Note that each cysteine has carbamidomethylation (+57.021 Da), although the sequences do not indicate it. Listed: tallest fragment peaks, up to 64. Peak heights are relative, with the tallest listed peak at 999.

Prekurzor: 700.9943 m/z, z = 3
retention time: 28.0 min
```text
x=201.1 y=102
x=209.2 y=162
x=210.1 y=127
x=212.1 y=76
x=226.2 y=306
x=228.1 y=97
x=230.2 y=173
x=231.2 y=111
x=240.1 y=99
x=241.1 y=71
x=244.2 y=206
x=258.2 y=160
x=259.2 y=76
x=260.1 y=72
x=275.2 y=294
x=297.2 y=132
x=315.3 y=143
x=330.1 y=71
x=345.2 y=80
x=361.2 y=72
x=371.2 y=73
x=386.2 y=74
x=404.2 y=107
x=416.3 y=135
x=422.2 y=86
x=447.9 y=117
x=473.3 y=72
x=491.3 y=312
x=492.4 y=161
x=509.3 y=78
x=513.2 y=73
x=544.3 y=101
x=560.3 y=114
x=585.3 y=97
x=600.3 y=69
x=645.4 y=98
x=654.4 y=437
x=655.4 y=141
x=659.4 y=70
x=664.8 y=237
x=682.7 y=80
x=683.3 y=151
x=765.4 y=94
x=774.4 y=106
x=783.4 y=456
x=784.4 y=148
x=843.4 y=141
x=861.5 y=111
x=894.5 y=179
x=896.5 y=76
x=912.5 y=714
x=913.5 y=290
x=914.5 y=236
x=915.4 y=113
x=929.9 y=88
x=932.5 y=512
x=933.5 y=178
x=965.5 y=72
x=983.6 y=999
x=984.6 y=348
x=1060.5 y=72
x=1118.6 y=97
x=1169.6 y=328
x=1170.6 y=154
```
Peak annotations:
275.2,y2
404.2,y3
491.3,y4
654.4,y5
783.4,y6
912.5,y7
983.6,y8
1169.6,y9
585.3,y9(2+)
929.9,y16(2+)
244.2,b2
315.3,b3
416.3,b4
544.3,b5
645.4,b6
774.4,b7
861.5,b8
932.5,b9
1118.6,b10
258.2,y2-17
386.2,y3-18
473.3,y4-18
765.4,y6-18
965.5,y8-18
226.2,b2-18
297.2,b3-18
843.4,y14(2+) or b8-18
655.4,y5+i
784.4,y6+i
913.5,y7+i
933.5,b9+i
984.6,y8+i
1170.6,y9+i
Candidate: DKATQTESAWAEEYSEKK
Match confidence: 99%
Also possible: none close
Mods: none
Elemental formula: C90H137N23O35
Calculated monoisotopic mass: 2099.9647 Da
Precursor error: -1.7 ppm
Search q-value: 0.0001
Protein: Protein FAM117B (FAM117B, Q6P1L5)
Position in protein: 247-264
Protein's organism: Homo sapiens
Observed mass: 2099.961 Da
Order not fixed by the main ion series: D1-K2

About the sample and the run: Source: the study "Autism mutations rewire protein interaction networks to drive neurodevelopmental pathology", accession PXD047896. The sample under study is from Homo sapiens. Strep-tag affinity purification on MagStrep beads (KingFisher), on-bead reduction, alkylation and trypsin digestion, C18 desalting; NPC lysates processed by SP3 with Lys-C/trypsin; label-free LC-MS/MS on Orbitrap Fusion Lumos. Sample details: method: Orbitrap Fusion Lumos, label-free. The peptides result from digestion with trypsin. Ions fragmented via HCD. Fragment tolerance: 0.5 m/z.